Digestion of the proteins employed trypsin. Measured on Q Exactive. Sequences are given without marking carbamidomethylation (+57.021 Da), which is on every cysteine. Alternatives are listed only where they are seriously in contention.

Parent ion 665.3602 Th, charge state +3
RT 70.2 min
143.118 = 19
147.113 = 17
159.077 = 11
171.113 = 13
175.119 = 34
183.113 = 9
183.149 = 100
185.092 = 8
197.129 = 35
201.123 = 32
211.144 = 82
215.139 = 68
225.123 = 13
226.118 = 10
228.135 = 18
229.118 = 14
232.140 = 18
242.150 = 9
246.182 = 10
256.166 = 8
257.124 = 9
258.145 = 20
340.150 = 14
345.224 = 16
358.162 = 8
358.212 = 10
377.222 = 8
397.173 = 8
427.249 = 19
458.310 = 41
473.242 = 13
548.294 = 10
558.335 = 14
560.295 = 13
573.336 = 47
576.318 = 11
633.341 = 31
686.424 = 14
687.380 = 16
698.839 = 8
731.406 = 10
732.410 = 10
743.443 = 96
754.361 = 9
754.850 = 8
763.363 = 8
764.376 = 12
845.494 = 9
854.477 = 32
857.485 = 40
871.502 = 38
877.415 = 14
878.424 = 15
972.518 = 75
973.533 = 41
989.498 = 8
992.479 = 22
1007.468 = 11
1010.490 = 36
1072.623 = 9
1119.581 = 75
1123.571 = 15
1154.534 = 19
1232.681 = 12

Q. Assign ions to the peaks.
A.
  175.119 y1
  228.135 b2
  232.140 y2
  345.224 y3
  427.249 y8-H2O 2+
  458.310 y4
  573.336 y5
  686.424 y6
  743.443 y7
  854.477 y8-NH3
  871.502 y8
  992.479 b10-H2O
  1010.490 b10
  1123.571 b11

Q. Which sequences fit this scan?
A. LNSIHEGTTGIQGLDLLGR, probability 99%
Probably co-isolated: EIDLENKFENMGAQMVK/3 at m/z 665.99, with y1 147.113, y2 246.182, b3 358.162, y3 377.222, y5 576.318, y6 633.341, y7 764.376, y8 878.424, b8 989.498, y9 1007.468, y10 1154.534